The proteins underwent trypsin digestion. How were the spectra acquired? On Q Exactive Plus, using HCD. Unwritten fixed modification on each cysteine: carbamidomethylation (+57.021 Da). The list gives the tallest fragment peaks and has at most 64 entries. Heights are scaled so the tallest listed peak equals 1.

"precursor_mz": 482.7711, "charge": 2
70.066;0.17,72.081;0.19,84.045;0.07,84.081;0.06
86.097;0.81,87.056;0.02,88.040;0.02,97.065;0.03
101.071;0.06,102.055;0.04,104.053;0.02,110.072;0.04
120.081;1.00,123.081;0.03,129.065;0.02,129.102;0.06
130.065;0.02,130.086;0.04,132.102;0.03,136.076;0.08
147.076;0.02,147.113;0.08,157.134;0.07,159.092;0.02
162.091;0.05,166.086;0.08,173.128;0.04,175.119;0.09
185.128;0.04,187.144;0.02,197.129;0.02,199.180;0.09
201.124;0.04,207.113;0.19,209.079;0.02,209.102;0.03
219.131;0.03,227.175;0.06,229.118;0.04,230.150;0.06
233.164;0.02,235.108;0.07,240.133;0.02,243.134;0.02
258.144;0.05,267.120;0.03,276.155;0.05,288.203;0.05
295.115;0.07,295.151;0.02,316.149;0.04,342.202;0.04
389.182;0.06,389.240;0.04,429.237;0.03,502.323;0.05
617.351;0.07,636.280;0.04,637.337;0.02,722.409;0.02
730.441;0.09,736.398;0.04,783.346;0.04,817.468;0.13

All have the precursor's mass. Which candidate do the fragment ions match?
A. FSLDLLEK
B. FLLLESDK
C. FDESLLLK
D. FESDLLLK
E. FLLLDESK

A

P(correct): 99%
Peak identities: 147.113 y1; 276.155 y2; 389.240 y3; 502.323 y4; 617.351 y5; 730.441 y6; 817.468 y7; 235.108 b2; 129.102 y1-H2O; 130.086 y1-NH3; 258.144 y2-H2O; 207.113 a2; 173.128 int(SL-CO); 199.180 int(LL-CO); 201.124 int(SL); 227.175 int(LL); 229.118 int(LD); 243.134 int(LE); 316.149 int(SLD); 342.202 int(LDL); 429.237 int(SLDL); 84.045 imm E-H2O; 84.081 imm K-NH3; 86.097 imm L/I; 88.040 imm D; 102.055 imm E; 120.081 imm F